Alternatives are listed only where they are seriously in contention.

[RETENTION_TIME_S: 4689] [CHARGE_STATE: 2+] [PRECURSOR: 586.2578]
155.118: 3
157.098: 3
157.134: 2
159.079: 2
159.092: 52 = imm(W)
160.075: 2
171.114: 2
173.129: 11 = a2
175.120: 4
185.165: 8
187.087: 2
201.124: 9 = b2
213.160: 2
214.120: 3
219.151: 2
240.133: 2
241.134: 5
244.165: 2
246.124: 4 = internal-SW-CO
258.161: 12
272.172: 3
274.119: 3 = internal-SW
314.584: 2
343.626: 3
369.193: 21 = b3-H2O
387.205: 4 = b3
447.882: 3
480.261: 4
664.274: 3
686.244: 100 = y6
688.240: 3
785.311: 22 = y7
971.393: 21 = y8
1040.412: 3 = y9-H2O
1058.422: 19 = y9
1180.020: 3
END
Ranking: {"LSWVPASEC(cam)T and a sodium ion in place of a proton (+21.982 Da), position not fixed by the fragments": "40%"}
Observed mass: 1170.501 Da

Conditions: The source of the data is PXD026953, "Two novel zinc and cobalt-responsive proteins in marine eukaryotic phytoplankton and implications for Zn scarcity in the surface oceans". The study asks how marine diatoms respond at the proteome level to scarce zinc and cobalt, and identifies two Zn/Co responsive proteins (ZCRP-A and ZCRP-B). In this dataset, Thalassiosira pseudonana cultures grown with added zinc (no cobalt) or with a range of added cobalt (no zinc) were analysed by label-free global proteomics. Experimental condition: organism: Thalassiosira pseudonana; strain: CCMP1335; material: whole cells; treatment: cobalt added (no zinc); time: log phase; medium: EDTA-buffered trace metal seawater medium. The peptides come from proteins digested with trypsin. The measurements were made on Q Exactive.